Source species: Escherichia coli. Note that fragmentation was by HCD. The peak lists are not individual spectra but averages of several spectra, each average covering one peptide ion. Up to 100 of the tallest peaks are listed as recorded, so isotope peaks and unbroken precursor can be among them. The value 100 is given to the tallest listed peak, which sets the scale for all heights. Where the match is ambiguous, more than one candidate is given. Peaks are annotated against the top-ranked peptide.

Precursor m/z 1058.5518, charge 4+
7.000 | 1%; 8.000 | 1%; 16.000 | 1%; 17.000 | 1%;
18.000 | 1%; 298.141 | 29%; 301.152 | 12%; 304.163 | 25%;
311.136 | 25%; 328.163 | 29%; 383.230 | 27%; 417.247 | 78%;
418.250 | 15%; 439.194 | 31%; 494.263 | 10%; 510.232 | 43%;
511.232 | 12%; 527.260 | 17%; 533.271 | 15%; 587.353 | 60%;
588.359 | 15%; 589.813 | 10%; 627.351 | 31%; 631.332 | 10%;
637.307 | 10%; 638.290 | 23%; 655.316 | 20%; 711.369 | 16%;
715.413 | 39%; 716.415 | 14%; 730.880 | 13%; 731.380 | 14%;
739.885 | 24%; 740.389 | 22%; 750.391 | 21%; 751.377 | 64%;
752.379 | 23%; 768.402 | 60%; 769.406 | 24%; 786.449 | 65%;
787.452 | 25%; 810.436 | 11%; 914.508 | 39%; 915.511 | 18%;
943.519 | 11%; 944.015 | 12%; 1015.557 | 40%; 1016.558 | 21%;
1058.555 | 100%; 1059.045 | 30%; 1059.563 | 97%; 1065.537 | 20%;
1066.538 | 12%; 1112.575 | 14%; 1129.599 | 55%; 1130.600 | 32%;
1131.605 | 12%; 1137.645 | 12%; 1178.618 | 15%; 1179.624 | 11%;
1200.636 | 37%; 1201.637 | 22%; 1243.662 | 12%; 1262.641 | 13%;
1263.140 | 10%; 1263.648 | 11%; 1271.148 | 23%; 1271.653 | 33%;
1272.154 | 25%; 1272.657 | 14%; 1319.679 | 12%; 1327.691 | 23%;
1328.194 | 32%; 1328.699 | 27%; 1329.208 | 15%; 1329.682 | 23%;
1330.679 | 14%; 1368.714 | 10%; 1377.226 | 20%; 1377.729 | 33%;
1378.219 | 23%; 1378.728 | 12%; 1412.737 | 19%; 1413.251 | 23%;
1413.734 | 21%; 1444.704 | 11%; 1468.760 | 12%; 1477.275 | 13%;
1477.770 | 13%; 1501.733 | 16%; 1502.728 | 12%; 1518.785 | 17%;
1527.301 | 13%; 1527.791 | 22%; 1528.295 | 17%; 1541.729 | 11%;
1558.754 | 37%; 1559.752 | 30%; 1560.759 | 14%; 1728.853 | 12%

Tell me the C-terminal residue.
R, that is, arginine.

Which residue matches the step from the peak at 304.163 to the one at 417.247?
For a gap of 113.084, the match is leucine or isoleucine (L/I), with residue mass 113.084.

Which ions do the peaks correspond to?
1058.555 -> prec++++; 417.247 -> y3+; 786.449 -> y7+; 768.402 -> b7+; 587.353 -> y5+; 1129.599 -> y10+; 510.232 -> b5-NH3+; 1015.557 -> y9+; 715.413 -> y6+; 914.508 -> y8+; 1200.636 -> y11+; 1558.754 -> y15+; 1377.729 -> y26++ 13C; 1271.653 -> y24++ 13C; 1130.600 -> y10+ 13C; 1328.194 -> y25++ 13C; 439.194 -> b4-NH3+; 1559.752 -> y15+ 13C; 328.163 -> b3+; 298.141 -> PEA internal; 1328.699 -> y25++ 13C2; 787.452 -> y7+ 13C; 311.136 -> b3-NH3+; 1272.154 -> y24++ 13C2; 304.163 -> y2+; 769.406 -> b7+ 13C; 1329.682 -> y12+; 1413.251 -> y27++ 13C; 638.290 -> b6-NH3+; 1378.219 -> y26++ 13C2; 1327.691 -> y25++; 1271.148 -> y24++; 1527.791 -> y29++ 13C; 1201.637 -> y11+ 13C; 750.391 -> b7-H2O+; 1413.734 -> y27++ 13C2; 1016.558 -> y9+ 13C; 655.316 -> b6+; 1377.226 -> y26++; 1065.537 -> b10+; 1412.737 -> y27++; 915.511 -> y8+ 13C; 1518.785 -> y29-NH3++; 527.260 -> b5+; 1528.295 -> y29++ 13C2; 1501.733 -> y14+; 418.250 -> y3+ 13C; 588.359 -> y5+ 13C; 1178.618 -> b11+; 1329.208 -> y25++ 13C3; 716.415 -> y6+ 13C; 1272.657 -> y24++ 13C3; 1112.575 -> y10-NH3+; 1560.759 -> y15+ 13C2; 1330.679 -> y12+ 13C; 1262.641 -> b12-NH3+; 1527.301 -> y29++; 301.152 -> TQA internal; 1502.728 -> y14+ 13C; 1378.728 -> y26++ 13C3; 1066.538 -> b10+ 13C; 1728.853 -> y17+; 511.232 -> b5-NH3+ 13C; 1243.662 -> b23-NH3++; 1131.605 -> y10+ 13C2; 944.015 -> b18-H2O++ 13C; 1179.624 -> b11+ 13C; 1444.704 -> y13+; 943.519 -> b18-H2O++; 1263.648 -> b12-NH3+ 13C; 1541.729 -> y15-NH3+; 1368.714 -> y26-NH3++; 637.307 -> b6-H2O+

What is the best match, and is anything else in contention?
QQAQAQLPEAITQAVIGRPINFQGLGGDEANTQAQGILER (prob. 99%)

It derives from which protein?
Uncharacterized chaperone protein YegD (yegD, P36928), residues 139 to 178.

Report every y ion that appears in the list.
y2, y3, y5, y6, y7, y8, y9, y10, y11, y12, y13, y14, y15, y17, y24, y25, y26, y27 and y29.